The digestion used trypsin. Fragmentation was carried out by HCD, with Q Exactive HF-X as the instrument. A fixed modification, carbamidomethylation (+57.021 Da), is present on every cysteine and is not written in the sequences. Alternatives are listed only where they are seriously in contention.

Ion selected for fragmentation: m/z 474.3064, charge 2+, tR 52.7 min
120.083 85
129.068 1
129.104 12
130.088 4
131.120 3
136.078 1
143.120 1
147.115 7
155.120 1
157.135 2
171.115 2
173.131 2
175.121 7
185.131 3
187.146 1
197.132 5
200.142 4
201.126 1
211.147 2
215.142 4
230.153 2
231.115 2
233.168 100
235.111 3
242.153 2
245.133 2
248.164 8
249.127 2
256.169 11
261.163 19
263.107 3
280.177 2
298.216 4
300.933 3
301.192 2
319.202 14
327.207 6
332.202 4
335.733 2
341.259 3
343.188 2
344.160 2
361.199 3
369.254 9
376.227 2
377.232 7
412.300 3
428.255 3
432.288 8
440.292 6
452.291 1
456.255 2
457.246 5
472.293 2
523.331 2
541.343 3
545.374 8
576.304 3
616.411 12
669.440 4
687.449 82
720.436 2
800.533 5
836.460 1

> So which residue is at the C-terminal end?
Lysine, K.

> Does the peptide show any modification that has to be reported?
No, none to report.

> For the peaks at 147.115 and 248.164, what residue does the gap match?
Taking the difference yields 101.049, in agreement with threonine (T), residue mass 101.048.

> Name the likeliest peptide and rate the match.
* FIAALLATK [99%]

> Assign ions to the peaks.
120.083	imm(F)
129.104	y1-H2O
130.088	y1-NH3
147.115	y1
157.135	IA-CO internal
185.131	IA internal
230.153	y2-H2O
233.168	a2
248.164	y2
256.169	IAA internal
261.163	b2
298.216	ALL internal
301.192	y3-H2O
319.202	y3
332.202	b3
369.254	IAAL internal
432.288	y4
545.374	y5
616.411	y6
669.440	y7-H2O
687.449	y7
800.533	y8

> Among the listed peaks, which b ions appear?
b2 and b3.

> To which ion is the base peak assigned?
Peak m/z 233.168 -> a2: the first 2 residues (FI), charge 1+, minus CO.

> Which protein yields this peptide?
cysteine desulfurase (RAK27_00395, A0AAW9JTU6, Carnobacterium maltaromaticum), residues 395 to 403.

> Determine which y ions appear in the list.
y1, y2, y3, y4, y5, y6, y7 and y8.